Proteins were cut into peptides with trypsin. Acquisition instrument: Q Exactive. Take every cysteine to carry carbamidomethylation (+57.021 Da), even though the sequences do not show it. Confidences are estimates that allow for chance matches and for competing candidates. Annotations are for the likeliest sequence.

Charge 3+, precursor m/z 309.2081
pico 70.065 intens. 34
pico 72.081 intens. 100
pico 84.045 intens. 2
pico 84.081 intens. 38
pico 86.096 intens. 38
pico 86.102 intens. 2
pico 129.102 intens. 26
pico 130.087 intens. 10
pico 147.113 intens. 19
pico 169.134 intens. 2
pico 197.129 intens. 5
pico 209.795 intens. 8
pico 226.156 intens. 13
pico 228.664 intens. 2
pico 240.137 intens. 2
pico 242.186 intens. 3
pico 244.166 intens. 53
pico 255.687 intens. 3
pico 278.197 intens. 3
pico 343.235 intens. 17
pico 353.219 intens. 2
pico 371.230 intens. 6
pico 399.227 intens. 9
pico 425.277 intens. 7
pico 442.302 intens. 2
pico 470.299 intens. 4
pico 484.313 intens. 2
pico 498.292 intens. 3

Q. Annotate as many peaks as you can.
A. 147.11 [y1] | 244.17 [y2] | 343.24 [y3] | 442.30 [y4] | 278.20 [y5 2+] | 242.19 [b2] | 371.23 [b3] | 484.31 [b4] | 129.10 [y1-H2O] | 130.09 [y1-NH3] | 226.16 [y2-H2O] | 425.28 [y4-NH3] | 353.22 [b3-H2O] | 169.13 [internal VP-CO] | 197.13 [internal VP] | 470.30 [internal KELV] | 70.07 [immonium P] | 72.08 [immonium V] | 84.05 [immonium E-H2O] | 84.08 [immonium K-NH3] | 86.10 [immonium L/I]

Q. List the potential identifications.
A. LKELVVPK (0.99)

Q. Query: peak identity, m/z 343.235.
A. m/z 343.235: y3, the last 3 residues (VPK), charge 1+.

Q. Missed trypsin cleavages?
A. 1 in total, after K2.

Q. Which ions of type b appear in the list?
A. b2, b3 and b4.

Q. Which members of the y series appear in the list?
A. y1, y2, y3, y4 and y5.